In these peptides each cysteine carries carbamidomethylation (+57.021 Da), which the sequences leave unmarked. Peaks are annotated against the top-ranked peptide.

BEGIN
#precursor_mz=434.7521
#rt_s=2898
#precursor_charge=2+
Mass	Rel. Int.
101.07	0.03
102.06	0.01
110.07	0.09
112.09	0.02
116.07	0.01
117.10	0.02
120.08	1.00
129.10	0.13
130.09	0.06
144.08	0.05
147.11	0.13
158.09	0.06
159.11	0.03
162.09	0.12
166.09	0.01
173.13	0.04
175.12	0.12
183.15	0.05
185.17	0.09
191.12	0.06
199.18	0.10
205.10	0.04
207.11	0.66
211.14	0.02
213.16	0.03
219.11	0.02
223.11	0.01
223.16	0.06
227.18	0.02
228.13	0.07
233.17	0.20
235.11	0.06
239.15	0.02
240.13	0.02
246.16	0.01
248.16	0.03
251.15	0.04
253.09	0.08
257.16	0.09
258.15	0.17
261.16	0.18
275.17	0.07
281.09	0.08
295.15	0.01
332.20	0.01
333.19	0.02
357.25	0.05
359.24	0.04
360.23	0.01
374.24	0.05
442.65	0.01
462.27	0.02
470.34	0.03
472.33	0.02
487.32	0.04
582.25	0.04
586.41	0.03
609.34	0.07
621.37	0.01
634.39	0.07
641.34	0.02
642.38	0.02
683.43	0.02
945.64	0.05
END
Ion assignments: 120.08 is imm(F), 207.11 is a2, 233.17 is int FL-CO, 261.16 is int FL, 258.15 is y2-NH3, 129.10 is y1-H2O, 147.11 is y1, 257.16 is y2-H2O, 185.17 is int LV-CO, 634.39 is y5, 228.13 is int VQ, 275.17 is y2, 130.09 is y1-NH3, 235.11 is b2, 374.24 is y3, 487.32 is y4, 101.07 is imm(Q), 213.16 is int LV, 295.15 is int FF, 360.23 is int FLV
ID: SFFLVQK - 0.98
Modified residues: none | Formula: C43H65N9O10 | Calculated monoisotopic mass: 867.4854 Da | Mass error: +4.8 ppm | Matched intensity: 65% | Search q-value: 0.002 | Order not shown by the fragments: S1-F2

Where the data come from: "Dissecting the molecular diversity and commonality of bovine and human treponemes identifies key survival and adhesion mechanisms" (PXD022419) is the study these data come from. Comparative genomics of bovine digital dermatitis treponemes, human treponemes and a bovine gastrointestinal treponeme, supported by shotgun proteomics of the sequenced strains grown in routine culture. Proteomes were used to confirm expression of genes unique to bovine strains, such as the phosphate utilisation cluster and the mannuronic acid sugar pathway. Sample details: material: cell pellet. For digestion, trypsin was used. Spectra were acquired on Q Exactive.